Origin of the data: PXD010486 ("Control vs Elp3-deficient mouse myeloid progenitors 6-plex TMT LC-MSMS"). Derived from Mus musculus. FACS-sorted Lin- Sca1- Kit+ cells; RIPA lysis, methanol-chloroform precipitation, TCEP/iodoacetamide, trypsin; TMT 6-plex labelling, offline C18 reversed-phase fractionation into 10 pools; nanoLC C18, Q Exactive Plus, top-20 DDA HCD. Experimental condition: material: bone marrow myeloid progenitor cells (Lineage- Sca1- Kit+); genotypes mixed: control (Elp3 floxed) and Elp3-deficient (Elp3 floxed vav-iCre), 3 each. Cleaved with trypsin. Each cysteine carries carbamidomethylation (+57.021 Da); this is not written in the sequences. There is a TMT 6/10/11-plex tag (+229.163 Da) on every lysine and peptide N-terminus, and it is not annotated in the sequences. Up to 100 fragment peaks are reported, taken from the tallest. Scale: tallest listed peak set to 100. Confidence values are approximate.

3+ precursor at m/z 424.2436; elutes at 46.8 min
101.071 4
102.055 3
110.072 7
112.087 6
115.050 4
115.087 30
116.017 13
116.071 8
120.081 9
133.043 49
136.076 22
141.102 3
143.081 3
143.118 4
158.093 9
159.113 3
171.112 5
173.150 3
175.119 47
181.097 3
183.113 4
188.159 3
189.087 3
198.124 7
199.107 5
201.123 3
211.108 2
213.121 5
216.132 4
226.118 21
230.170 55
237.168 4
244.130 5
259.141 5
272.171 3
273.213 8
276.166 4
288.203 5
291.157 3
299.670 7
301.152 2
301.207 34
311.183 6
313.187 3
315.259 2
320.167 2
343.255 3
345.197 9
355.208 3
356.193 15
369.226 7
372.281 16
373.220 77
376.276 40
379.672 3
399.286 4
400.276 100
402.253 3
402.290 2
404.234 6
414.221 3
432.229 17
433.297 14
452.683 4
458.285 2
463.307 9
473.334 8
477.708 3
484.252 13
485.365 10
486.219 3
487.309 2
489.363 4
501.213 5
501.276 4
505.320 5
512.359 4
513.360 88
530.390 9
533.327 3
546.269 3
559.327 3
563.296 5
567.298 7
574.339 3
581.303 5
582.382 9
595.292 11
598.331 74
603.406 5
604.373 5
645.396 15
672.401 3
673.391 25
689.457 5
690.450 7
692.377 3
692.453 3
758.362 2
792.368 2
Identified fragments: 101.07 imm Q, 112.09 imm R-NH3, 133.04 imm C(cam), 158.09 y1-NH3, 171.11 PT-CO internal, 175.12 y1, 181.10 PT-H2O internal, 198.12 PQ-CO internal, 199.11 PT internal, 226.12 PQ internal, 230.17 tag ion, 259.14 y2-NH3, 273.21 a1, 276.17 y2, 291.16 y5-NH3++, 299.67 y5++, 301.21 b1, 355.21 y3-H2O, 356.19 y3-NH3, 372.28 a2, 373.22 y3, 400.28 b2, 484.25 y4-NH3, 485.37 a3, 501.28 y4, 513.36 b3, 581.30 y5-NH3, 598.33 y5, 645.40 a4, 673.39 b4, 758.36 y6
Sequences that fit:
#1 AVLCPQPTR: 0.99
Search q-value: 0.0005
From protein: Ras-related C3 botulinum toxin substrate 2 (Rac2, Q05144)
Organism: Mus musculus
Precursor neutral mass: 1269.709 Da
Order taken from the database: none